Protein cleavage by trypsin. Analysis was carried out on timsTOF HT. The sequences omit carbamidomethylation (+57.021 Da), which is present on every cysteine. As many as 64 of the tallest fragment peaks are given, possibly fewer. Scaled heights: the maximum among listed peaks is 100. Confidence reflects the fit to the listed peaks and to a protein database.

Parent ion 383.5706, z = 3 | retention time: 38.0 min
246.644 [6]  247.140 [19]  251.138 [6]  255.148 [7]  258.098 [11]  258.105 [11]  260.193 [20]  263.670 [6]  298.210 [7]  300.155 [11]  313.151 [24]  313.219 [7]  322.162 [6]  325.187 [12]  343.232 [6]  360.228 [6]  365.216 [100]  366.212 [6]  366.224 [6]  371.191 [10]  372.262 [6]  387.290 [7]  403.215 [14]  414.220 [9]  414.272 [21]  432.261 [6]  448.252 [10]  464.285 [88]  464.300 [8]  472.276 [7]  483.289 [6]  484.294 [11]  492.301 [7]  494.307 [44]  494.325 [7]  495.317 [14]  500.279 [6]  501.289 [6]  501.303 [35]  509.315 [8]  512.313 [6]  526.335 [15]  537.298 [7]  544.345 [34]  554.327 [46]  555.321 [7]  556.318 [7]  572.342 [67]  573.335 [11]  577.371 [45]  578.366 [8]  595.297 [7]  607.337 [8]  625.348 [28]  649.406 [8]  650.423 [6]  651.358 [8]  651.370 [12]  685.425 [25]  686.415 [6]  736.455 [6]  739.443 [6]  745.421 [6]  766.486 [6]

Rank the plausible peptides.
KLTASALVFAK
Assignment confidence: 0.99

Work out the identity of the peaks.
m/z 365.216: y3
m/z 464.285: y4
m/z 577.371: y5
m/z 343.232: b3
m/z 414.272: b4
m/z 501.303: b5
m/z 572.342: b6
m/z 685.425: b7
m/z 483.289: b5-H2O
m/z 554.327: b6-H2O
m/z 555.321: b6-NH3
m/z 766.486: b8-H2O
m/z 544.345: a6
m/z 360.228: internal LVF